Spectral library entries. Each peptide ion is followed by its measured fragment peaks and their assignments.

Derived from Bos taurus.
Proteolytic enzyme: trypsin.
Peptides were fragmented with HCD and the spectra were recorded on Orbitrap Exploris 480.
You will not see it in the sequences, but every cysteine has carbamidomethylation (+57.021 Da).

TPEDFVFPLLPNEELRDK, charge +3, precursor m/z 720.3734
110.071	10	?
120.081	74	imm. F
129.102	23	y1-18
130.050	42	?
130.086	24	y1-17
136.076	34	?
143.118	43	?
147.076	88	?
147.113	17	y1
169.134	11	?
171.113	30	a2
175.108	9	?
175.119	10	?
183.150	10	?
187.144	9	?
197.129	15	?
199.108	10	b2
199.181	11	?
211.144	12	?
212.103	11	?
215.139	17	?
230.114	11	?
231.098	13	?
233.165	17	?
248.124	91	?
263.139	9	?
284.197	17	?
342.130	11	internal-PED
367.233	9	?
444.245	29	?
465.247	10	?
492.246	12	y8-17(2+)
500.756	38	y8(2+)
521.221	9	?
600.277	10	?
612.314	20	?
624.279	13	?
660.371	10	y5
688.323	28	?
689.317	29	b6
713.365	26	?
735.337	11	internal-PEDFVF
789.411	10	y6
826.448	10	?
836.383	40	b7
872.412	14	?
883.470	23	?
903.457	16	y7
908.485	12	?
909.483	13	?
968.557	10	?
978.547	10	?
983.484	9	y8-17
996.550	42	?
1000.506	100	y8
1046.518	10	b9
1051.557	12	?
1055.556	16	?
1069.431	16	?
1113.594	11	y9
1156.598	22	?
1192.674	16	?
1323.726	10	y11
1324.734	11	y11 13C
Estimated probability: 99%

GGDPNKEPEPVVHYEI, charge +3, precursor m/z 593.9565
110.071	58	imm. H
115.050	33	b2
115.087	11	?
120.081	38	?
129.102	49	?
132.102	12	y1
136.076	99	imm. Y
143.118	19	?
147.113	12	?
158.092	13	?
159.113	21	?
169.133	18	?
173.128	10	?
175.119	16	?
197.128	18	?
199.108	27	?
201.123	11	?
212.103	17	?
227.102	43	?
230.077	26	b3
230.113	19	?
237.134	18	?
243.133	15	y2-18
272.172	39	?
283.144	18	?
283.650	9	?
293.113	12	?
301.129	23	?
307.143	10	?
323.172	11	?
334.174	20	?
340.198	21	internal-PNK
348.171	20	?
363.185	25	?
364.199	13	?
400.200	10	internal-VHY
405.261	10	?
428.732	25	y7(2+)
433.256	34	internal-PVVH
451.229	13	?
469.240	37	internal-PNKE
498.267	12	?
561.267	39	y4
568.325	10	?
569.268	11	b6
596.320	29	internal-PVVHY
633.271	10	?
660.335	18	y5
680.300	23	b7-18
695.336	16	internal-PNKEPE
698.310	100	b7
724.361	12	?
725.363	27	internal-PVVHYE
742.422	13	?
745.421	11	?
759.403	10	y6
760.389	10	?
765.308	10	?
796.337	10	?
856.456	72	y7
873.481	10	?
878.392	21	?
924.403	19	b9
1082.553	10	y9
Estimated probability: 99%